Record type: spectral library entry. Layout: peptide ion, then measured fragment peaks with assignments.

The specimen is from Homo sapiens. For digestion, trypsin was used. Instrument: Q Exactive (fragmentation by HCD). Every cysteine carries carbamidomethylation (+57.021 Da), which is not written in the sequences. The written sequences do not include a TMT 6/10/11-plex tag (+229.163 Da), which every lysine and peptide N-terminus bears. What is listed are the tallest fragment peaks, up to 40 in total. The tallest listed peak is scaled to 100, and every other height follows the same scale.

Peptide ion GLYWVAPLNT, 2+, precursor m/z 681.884
[
  [120.081]=14
  [136.076]=3 imm. Y
  [159.092]=14 imm. W
  [169.097]=9 internal AP
  [183.149]=47 internal PL-CO
  [211.144]=26 internal PL
  [216.098]=20 y2-H2O
  [217.082]=24 y2-NH3
  [228.134]=4 internal LN
  [230.170]=21 tag ion
  [234.108]=17 y2
  [244.129]=3
  [248.180]=3
  [287.192]=13 b1
  [325.187]=18 internal PLN
  [326.171]=8
  [329.182]=4 y3-H2O
  [343.256]=3
  [372.281]=20 a2
  [376.276]=9
  [400.276]=37 b2
  [411.760]=8
  [427.217]=3 y4-NH3
  [444.246]=8 y4
  [480.313]=8
  [535.346]=18 a3
  [563.339]=96 b3
  [620.364]=3
  [704.295]=3
  [705.429]=5
  [719.430]=4
  [720.422]=3
  [721.424]=40 a4
  [749.419]=100 b4
  [820.493]=12 a5
  [847.495]=3
  [848.486]=53 b5
  [919.526]=33 b6
  [1134.794]=3
  [1215.307]=3
]
Probability: 99%

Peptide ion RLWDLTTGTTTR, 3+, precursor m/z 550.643
[
  [120.081]=10
  [158.092]=9 y1-NH3
  [159.091]=13 imm. W
  [175.119]=28 y1
  [193.639]=9 b1++
  [230.170]=39 tag ion
  [248.180]=47
  [259.140]=9 y2-NH3
  [308.208]=19
  [320.709]=12
  [329.223]=10
  [351.733]=8
  [364.741]=31
  [369.245]=11
  [376.275]=35
  [400.734]=100 b4++
  [457.276]=9 b5++
  [482.329]=16 b2-NH3
  [489.359]=14
  [496.793]=11
  [528.360]=91
  [535.281]=28 y5
  [544.640]=8 p-H2O+++
  [586.834]=13 b8++
  [590.406]=21
  [592.305]=8
  [628.853]=10
  [633.863]=8
  [636.331]=35 y6
  [654.377]=9
  [668.406]=8 b3-NH3
  [683.304]=8
  [703.494]=11
  [737.377]=18 y7
  [783.434]=44 b4-NH3
  [800.458]=8 b4
  [850.462]=24 y8
  [897.588]=8
  [898.590]=14
  [899.589]=16
]
Probability: 99%